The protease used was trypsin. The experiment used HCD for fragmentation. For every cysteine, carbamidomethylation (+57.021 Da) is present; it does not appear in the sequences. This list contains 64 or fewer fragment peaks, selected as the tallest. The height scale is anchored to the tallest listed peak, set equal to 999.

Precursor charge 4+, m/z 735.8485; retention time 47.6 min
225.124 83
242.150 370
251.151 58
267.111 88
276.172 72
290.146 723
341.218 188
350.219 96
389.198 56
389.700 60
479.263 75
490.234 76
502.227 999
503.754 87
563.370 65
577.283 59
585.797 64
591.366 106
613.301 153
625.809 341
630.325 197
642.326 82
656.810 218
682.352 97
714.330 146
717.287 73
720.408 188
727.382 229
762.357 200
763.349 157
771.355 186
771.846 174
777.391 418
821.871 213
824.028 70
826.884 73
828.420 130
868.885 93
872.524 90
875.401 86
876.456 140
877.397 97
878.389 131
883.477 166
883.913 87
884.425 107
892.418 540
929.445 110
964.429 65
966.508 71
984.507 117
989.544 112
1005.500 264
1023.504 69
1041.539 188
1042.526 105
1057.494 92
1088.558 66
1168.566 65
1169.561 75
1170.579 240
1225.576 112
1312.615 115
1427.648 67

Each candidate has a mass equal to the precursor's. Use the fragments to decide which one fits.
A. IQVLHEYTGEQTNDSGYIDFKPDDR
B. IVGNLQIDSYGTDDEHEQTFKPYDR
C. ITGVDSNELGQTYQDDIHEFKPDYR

Option: A; peptide: IQVLHEYTGEQTNDSGYIDFKPDDR. Totals of matched b and y ions: 26 for A, 2 for B and 1 for C.

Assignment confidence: very high
Labelled peaks: b2-NH3 (225.12); b2 (242.15); int(LH) (251.15); int(HE) (267.11); int(FK) (276.17); y2 (290.15); b3 (341.22); int(VLH) (350.22); y6++ (389.20); int(VLHE) (479.26); y4 (502.23); a5 (563.37); b10-NH3++ (577.28); b10++ (585.80); b5 (591.37); y10++ (613.30); y5 (630.33); y11++ (656.81); y12++ (714.33); b6 (720.41); y13++ (771.36); y6 (777.39); y14++ (821.87); y7-NH3 (875.40); y15-NH3++ (877.40); b16-NH3++ (878.39); b7 (883.48); b23+++ (884.43); y7 (892.42); b8-H2O (966.51); b8 (984.51); y8 (1005.50); b9 (1041.54); y9 (1168.57); y9 M+1 (1169.56); b10 (1170.58); y10 (1225.58); y11 (1312.62); y12 (1427.65)